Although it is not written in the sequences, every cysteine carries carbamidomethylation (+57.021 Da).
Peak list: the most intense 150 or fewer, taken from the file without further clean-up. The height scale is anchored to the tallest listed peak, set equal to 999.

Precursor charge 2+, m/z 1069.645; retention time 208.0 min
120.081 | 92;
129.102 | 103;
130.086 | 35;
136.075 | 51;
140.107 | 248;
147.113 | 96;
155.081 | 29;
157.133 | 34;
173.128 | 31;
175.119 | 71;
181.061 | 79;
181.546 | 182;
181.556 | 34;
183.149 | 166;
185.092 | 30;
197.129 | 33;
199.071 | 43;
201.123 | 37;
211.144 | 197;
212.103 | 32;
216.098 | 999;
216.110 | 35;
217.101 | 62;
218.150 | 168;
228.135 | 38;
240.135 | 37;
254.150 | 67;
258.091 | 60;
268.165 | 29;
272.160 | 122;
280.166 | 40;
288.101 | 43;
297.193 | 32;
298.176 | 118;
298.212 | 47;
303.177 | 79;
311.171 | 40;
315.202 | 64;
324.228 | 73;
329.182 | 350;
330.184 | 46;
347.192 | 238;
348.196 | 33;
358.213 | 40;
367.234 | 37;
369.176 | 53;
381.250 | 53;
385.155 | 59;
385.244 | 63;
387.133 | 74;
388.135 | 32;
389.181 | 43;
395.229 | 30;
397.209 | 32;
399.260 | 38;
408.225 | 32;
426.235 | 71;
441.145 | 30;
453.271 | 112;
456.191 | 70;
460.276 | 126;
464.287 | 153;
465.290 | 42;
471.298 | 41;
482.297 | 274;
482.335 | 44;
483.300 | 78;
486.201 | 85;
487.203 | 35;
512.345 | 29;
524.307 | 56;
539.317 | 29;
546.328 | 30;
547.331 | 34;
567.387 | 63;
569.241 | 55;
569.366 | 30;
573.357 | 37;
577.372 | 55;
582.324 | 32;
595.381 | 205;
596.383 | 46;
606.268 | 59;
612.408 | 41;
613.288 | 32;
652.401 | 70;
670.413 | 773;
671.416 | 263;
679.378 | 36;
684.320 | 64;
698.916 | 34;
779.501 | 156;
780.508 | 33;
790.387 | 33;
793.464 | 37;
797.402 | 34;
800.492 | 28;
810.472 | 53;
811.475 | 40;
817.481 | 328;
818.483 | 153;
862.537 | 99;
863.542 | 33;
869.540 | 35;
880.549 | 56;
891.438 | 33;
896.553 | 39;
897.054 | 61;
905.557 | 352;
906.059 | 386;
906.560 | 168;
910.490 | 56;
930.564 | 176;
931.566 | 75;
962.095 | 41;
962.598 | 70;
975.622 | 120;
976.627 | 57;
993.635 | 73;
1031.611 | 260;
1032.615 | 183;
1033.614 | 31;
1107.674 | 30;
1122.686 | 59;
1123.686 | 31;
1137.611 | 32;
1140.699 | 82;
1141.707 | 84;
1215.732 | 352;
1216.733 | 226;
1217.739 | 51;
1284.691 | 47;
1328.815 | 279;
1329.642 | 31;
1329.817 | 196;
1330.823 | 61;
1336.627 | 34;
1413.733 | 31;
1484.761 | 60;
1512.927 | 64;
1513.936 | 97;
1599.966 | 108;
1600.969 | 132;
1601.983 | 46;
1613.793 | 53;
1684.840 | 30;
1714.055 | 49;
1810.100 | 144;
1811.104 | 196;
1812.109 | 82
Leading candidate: SQIPLSK[+56.0262]IK[+56.0262]TLFPLIEAK
Reliability: 90%
Calculated monoisotopic mass: 2137.2762 Da; Protein: X-ray repair cross-complementing protein 5 (XRCC5, P13010); Neutral mass: 2137.275 Da; Order taken from the database: S1-Q2
Fragment assignments: 120.081 imm(F), 129.102 y1-H2O, 130.086 y1-NH3, 147.113 y1, 183.149 IP-CO internal, 199.071 b2-NH3, 201.123 y2-NH3, 211.144 IP internal, 216.098 b2, 217.101 b2 iso1, 218.150 y2, 254.150 SK[+56.0262]-H2O internal, 272.160 SK[+56.0262] internal, 280.166 PLS-H2O internal, 298.176 PLS internal, 298.212 K[+56.0262]I internal, 311.171 b3-H2O, 324.228 IPL internal, 329.182 b3, 330.184 b3 iso1, 347.192 y3, 348.196 y3 iso1, 358.213 LFP internal, 367.234 LSK[+56.0262]-H2O internal, 381.250 IK[+56.0262]T-H2O internal, 385.244 LSK[+56.0262] internal, 399.260 IK[+56.0262]T internal, 408.225 b4-H2O, 426.235 b4, 453.271 PLIE internal, 460.276 y4, 471.298 LFPL internal, 482.297 PLSK[+56.0262] internal, 482.335 K[+56.0262]IK[+56.0262] internal, 483.300 PLSK[+56.0262] internal iso1, 512.345 IK[+56.0262]TL internal, 524.307 PLIEA internal, 539.317 b5, 546.328 K[+56.0262]TLF internal, 569.366 SK[+56.0262]IK[+56.0262] internal, 573.357 y5, 595.381 PLSK[+56.0262]I internal, 596.383 PLSK[+56.0262]I internal iso1, 652.401 y6-H2O, 670.413 y6, 671.416 y6 iso1, 779.501 PLSK[+56.0262]IK[+56.0262] internal, 780.508 PLSK[+56.0262]IK[+56.0262] internal iso1, 800.492 y13^2, 810.472 b7, 811.475 b7 iso1, 817.481 y7, 818.483 y7 iso1, 896.553 b15^2, 897.054 b15^2 iso1, 905.557 y15^2, 906.059 y15^2 iso1, 906.560 y15^2 iso2, 930.564 y8, 931.566 y8 iso1, 962.095 y16^2, 962.598 y16^2 iso1, 1031.611 y9, 1032.615 y9 iso1, 1033.614 y9 iso2, 1107.674 b9, 1215.732 y10, 1216.733 y10 iso1, 1217.739 y10 iso2, 1328.815 y11, 1329.817 y11 iso1, 1330.823 y11 iso2, 1512.927 y12, 1513.936 y12 iso1, 1599.966 y13, 1600.969 y13 iso1, 1601.983 y13 iso2, 1810.100 y15, 1811.104 y15 iso1, 1812.109 y15 iso2

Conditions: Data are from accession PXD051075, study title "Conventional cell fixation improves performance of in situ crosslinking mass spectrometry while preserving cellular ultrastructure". Species listed for the study: Escherichia coli and Homo sapiens. Recorded for this sample: strain: A549; material: cells; treatment: no fixation; dose: 1 mM labeling reagent; time: 30 min labeling; medium: Ham's F-12K with 10% FBS. Proteins were subjected to digestion with trypsin. Acquisition: HCD on Orbitrap Eclipse.